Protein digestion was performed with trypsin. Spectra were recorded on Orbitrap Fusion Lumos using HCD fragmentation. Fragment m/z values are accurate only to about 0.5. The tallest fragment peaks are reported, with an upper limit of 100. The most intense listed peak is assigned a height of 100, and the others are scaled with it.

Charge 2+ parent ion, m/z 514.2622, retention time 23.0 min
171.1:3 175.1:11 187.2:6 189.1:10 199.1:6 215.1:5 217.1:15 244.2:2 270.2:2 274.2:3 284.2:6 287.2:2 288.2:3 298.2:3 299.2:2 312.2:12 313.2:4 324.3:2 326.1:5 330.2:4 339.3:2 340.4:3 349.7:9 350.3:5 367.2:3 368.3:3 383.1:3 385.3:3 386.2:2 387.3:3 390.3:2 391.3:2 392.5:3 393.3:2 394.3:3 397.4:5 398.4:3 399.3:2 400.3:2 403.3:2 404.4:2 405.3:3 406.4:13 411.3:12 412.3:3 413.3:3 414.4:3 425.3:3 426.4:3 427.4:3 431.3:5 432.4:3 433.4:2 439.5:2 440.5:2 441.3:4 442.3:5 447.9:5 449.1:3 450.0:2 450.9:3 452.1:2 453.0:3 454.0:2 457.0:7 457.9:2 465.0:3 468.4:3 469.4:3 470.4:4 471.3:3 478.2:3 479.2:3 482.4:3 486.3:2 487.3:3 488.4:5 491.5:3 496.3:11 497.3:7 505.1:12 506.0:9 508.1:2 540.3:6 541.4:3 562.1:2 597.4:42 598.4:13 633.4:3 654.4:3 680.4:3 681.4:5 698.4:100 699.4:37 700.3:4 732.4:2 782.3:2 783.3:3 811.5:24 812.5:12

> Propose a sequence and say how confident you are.
* DTITGEHVR (confident)

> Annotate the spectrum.
175.1 y1, 189.1 a2, 199.1 b2-H2O, 217.1 b2, 274.2 y2, 312.2 b3-H2O, 330.2 b3, 349.7 y6 2+, 394.3 y3-NH3, 406.4 y7 2+, 411.3 y3, 412.3 y3 isotope, 431.3 b4, 488.4 b5, 505.1 p-H2O 2+, 540.3 y4, 541.4 y4 isotope, 597.4 y5, 598.4 y5 isotope, 680.4 y6-H2O, 698.4 y6, 699.4 y6 isotope, 811.5 y7, 812.5 y7 isotope

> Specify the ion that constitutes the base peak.
m/z 698.4 is due to y6, that is, the last 6 residues (TGEHVR), charge 1+.